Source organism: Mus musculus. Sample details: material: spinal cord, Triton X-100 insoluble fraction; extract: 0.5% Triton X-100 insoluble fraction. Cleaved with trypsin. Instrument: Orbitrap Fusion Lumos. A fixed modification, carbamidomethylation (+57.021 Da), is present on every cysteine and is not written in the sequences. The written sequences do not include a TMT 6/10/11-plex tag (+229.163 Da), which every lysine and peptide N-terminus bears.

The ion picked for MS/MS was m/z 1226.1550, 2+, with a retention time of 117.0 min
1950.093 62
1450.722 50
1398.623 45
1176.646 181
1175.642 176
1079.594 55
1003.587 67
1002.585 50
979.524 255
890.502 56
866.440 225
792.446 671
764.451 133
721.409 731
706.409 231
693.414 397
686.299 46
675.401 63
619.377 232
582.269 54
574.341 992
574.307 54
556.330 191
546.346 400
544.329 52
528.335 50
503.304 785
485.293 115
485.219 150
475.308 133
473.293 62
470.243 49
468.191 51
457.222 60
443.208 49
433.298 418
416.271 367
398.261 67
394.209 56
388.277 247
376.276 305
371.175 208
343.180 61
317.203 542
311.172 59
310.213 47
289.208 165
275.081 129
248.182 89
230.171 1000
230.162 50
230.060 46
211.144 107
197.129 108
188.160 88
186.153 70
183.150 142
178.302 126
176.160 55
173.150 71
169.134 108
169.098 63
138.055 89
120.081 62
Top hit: SVSAFAPICNPVLCSWGK (very high)
Modifications: only the fixed ones
Explained intensity: 86%
Backbone bonds with an ion: 14 of 17
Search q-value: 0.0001
Protein: S-formylglutathione hydrolase (Esd, Q9R0P3)
Taxon: Mus musculus
Marked peaks:
120.081: Imm-F
169.098: internal AP
169.134: internal PV-CO
183.150: internal PI-CO
197.129: internal PV
211.144: internal PI
230.171: tag ion
275.081: internal CN
289.208: a1
310.213: internal PVL
311.172: internal NPV
317.203: b1
371.175: internal PIC
376.276: y1
388.277: a2
398.261: b2-H2O
416.271: b2
433.298: y2
470.243: internal PVLC
475.308: a3
485.219: internal PICN
485.293: b3-H2O
503.304: b3
546.346: a4
556.330: b4-H2O
574.341: b4
582.269: internal PICNP
619.377: y3
693.414: a5
706.409: y4
721.409: b5
764.451: a6
792.446: b6
866.440: y5
979.524: y6
1002.585: b8
1175.642: y8
1176.646: y8 isotope